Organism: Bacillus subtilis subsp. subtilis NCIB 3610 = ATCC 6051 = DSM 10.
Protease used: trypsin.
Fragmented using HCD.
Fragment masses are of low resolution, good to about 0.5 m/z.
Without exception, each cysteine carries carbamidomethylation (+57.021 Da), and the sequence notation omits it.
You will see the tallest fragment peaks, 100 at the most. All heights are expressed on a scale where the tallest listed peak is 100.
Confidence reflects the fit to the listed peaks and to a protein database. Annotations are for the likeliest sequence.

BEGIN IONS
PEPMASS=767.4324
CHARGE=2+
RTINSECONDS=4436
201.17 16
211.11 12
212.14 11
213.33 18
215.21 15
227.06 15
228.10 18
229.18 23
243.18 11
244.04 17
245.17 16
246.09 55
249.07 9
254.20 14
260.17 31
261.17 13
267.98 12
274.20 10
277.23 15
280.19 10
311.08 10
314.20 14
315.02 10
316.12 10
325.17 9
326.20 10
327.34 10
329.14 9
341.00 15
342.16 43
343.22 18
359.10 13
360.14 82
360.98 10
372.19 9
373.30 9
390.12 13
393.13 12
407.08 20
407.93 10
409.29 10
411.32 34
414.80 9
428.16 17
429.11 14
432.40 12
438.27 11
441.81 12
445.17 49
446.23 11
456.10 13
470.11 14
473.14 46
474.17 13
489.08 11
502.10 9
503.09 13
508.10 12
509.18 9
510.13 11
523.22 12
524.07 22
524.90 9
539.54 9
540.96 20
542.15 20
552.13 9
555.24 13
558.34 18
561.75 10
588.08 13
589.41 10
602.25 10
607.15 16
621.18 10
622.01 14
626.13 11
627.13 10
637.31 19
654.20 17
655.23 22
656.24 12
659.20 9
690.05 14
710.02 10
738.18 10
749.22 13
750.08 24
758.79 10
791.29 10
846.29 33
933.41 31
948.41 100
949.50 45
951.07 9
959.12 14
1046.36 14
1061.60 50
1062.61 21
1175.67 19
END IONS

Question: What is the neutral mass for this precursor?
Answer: 1532.850 Da, i.e. (m/z − 1.00728) × 2.

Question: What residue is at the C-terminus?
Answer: Lysine, K.

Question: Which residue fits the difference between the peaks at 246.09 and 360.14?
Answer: The step is 114.05; asparagine (N) has residue mass 114.04 and matches it.

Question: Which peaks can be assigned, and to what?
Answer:
mz,ion
407.08,y3 +LFK
607.15,y5 +SL
738.18,y6 +M
948.41,y8 +PI
1061.60,y9 +I
246.09,b2 +MN
360.14,b3 +N
473.14,b4 +I
228.10,b2-H2O
342.16,b3-H2O
456.10,b4-NH3
445.17,a4
558.34,a5
360.98,b3 13C
474.17,b4 13C
949.50,y8 13C
1062.61,y9 13C

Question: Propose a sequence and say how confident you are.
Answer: MNNIIPIMSLLFK [secure]

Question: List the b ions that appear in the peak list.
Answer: b2, b3 and b4.